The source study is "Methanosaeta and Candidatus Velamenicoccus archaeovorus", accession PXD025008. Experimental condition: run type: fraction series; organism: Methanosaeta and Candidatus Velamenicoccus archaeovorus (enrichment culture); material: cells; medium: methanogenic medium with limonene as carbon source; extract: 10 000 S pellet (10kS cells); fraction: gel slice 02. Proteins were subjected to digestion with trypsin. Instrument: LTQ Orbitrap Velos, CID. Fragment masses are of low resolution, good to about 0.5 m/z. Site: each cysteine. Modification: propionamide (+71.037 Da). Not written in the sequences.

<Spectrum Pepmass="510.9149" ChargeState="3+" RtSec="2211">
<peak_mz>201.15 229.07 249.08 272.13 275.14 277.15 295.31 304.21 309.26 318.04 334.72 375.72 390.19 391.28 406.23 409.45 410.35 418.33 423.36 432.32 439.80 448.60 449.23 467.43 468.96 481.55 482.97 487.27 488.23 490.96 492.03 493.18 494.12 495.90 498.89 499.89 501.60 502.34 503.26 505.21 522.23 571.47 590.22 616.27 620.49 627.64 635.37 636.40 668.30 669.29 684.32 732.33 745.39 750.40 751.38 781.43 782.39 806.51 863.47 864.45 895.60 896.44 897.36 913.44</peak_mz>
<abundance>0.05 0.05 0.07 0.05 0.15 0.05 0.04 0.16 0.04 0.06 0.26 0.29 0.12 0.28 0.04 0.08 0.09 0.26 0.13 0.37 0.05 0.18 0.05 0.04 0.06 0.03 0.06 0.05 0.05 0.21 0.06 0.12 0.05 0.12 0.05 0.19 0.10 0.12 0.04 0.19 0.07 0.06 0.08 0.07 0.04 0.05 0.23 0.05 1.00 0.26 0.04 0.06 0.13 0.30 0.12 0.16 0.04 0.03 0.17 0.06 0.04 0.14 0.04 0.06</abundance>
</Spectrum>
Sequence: YKETIDLYDDAGK
Confidence in the match: 99%
Elemental formula: C68H103N15O25; Calculated mass: 1529.7250 Da; Precursor error: -1.4 ppm; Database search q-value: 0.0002; Order not fixed by the main ion series: Y1-T4, Y8-D9, A11-K13
Fragment assignments: y3 (275.14); y6++ (334.72); b6++ (375.72); y4 (390.19); y7++ (391.28); b7-H2O++ (423.36); b7++ (432.32); y8++ (448.60); y5-H2O (487.27); y5-NH3 (488.23); b4 (522.23); b9++ (571.47); b5 (635.37); b5 13C (636.40); y6 (668.30); y6 13C (669.29); b6-H2O (732.33); b6 (750.40); b6 13C (751.38); y7 (781.43); y7 13C (782.39); b7 (863.47); b7 13C (864.45); y8 (896.44); y8 13C (897.36)